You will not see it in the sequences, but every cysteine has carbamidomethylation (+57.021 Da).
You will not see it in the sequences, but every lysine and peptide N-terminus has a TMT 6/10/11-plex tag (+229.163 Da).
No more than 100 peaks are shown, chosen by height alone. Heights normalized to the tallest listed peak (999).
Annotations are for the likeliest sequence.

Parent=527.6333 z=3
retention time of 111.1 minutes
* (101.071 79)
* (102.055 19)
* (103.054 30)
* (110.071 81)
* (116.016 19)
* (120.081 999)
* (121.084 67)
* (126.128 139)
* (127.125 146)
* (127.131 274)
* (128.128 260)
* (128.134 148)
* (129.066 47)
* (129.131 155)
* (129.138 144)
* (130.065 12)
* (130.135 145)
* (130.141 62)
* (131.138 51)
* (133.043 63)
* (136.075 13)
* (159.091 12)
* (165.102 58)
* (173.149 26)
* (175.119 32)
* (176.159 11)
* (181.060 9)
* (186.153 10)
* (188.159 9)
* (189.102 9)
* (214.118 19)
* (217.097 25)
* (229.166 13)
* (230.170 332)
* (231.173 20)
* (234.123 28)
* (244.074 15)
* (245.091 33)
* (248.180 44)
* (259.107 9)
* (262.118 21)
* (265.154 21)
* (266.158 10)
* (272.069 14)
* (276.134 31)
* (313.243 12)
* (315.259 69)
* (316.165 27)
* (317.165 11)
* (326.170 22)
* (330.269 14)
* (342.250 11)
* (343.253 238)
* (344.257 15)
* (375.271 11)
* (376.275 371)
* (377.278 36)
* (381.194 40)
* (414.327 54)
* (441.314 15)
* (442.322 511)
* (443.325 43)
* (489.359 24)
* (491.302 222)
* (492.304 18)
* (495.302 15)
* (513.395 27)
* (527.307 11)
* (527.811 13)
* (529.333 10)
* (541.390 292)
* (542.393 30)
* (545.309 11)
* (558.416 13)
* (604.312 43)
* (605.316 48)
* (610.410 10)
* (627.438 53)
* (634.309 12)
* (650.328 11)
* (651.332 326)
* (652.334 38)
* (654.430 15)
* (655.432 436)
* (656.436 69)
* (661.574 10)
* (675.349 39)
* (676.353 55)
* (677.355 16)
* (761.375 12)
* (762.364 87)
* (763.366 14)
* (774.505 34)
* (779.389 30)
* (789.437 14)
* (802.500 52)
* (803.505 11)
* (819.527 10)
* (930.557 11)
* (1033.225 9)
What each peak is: imm(F) at 120.081, b2 at 442.322, b4 at 655.432, y1 at 376.275, cleaved tag at 230.170, y3 at 651.332, b3 at 541.390, reporter ion at 127.131, reporter ion at 128.128, b1 at 343.253, y2 at 491.302, reporter ion at 129.131, reporter ion at 128.134, reporter ion at 127.125, reporter ion at 130.135, reporter ion at 129.138, reporter ion at 126.128, y4-NH3 at 762.364, imm(Q) at 101.071, b4 13C at 656.436, a1 at 315.259, imm(F) 13C at 121.084, imm(C(cam)) at 133.043, reporter ion at 130.141, a2 at 414.327, a4 at 627.438, b5 at 802.500, reporter ion at 131.138, b2 13C at 443.325, y4-H2O 2+ at 381.194, y3 13C at 652.334, y1 13C at 377.278, a5 at 774.505, int. FQ at 276.134, b3 13C at 542.393, y4 at 779.389, int. NF-CO at 234.123, a3 at 513.395, y3 2+ at 326.170, int. NF at 262.118, cleaved tag 13C at 231.173, int. VN at 214.118, y2 13C at 492.304, b1 13C at 344.257, y4-NH3 13C at 763.366, y4-H2O at 761.375, y3-NH3 at 634.309, b5 13C at 803.505, b6 at 930.557
Possible peptides:
  LVVNFQCDK (0.99)
Elemental formula: C65[13C]8H119N15[15N]2O19S; Calculated mass: 1579.8798 Da; Mass error: -1.1 ppm; Explained intensity: 86%; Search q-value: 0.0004; Species: Mus musculus; Stretches of unproven order: none

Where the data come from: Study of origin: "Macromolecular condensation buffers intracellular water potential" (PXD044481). The sample under study is from Mus musculus. The enzyme used for digestion was trypsin. Fragmentation: HCD; instrument: Q Exactive.